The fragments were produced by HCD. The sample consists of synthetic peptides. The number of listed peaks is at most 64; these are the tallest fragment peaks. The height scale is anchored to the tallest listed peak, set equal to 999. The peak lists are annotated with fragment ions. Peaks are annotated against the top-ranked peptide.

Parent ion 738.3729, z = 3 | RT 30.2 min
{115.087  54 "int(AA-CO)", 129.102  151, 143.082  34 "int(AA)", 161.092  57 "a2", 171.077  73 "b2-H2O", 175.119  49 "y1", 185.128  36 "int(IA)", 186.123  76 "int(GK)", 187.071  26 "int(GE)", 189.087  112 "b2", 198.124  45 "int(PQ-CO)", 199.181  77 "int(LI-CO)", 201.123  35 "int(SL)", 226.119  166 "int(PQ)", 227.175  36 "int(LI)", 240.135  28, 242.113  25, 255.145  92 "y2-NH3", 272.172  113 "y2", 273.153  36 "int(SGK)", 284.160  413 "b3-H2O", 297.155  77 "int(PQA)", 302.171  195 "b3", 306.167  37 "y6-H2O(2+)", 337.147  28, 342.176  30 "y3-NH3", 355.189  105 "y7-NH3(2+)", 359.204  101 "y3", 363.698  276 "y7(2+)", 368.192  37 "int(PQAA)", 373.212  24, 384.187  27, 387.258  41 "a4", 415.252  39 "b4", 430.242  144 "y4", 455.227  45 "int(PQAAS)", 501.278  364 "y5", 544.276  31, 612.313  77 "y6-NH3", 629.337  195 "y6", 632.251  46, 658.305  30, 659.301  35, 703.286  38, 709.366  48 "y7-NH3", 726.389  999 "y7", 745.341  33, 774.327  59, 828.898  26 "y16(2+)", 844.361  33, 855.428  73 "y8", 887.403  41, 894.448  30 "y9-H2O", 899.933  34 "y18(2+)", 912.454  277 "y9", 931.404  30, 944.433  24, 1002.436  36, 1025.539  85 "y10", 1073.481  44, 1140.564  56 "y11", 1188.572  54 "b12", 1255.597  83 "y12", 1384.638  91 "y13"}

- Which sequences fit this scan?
  TSLIAASGKEDDLGEPQAASPR
Confidence: 99%